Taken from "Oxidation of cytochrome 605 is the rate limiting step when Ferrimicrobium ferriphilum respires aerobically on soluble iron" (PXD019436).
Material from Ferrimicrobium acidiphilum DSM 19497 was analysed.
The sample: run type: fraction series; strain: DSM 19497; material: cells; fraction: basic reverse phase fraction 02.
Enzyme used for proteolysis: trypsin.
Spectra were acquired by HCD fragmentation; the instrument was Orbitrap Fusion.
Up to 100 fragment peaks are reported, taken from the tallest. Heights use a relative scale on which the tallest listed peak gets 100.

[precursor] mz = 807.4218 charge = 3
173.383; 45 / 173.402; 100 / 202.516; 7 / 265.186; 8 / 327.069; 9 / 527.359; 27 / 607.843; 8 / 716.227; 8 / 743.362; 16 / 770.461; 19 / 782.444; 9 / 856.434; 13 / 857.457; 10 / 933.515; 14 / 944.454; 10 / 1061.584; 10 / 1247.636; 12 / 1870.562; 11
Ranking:
  VLQSADEIVAFGEQYGWPVAIK [good]
Modified residues: none; Elemental formula: C113H170N26O33; Theoretical neutral mass: 2419.2424 Da; From protein: biotin carboxylase (accA1, A0A0D8FYI1); Protein's organism: Ferrimicrobium acidiphilum; Neutral mass: 2419.244 Da; Termini: one end was not made by the enzyme
Annotation:
ion	m/z
y5	527.359
b7	743.362
y7	770.461
y9	1061.584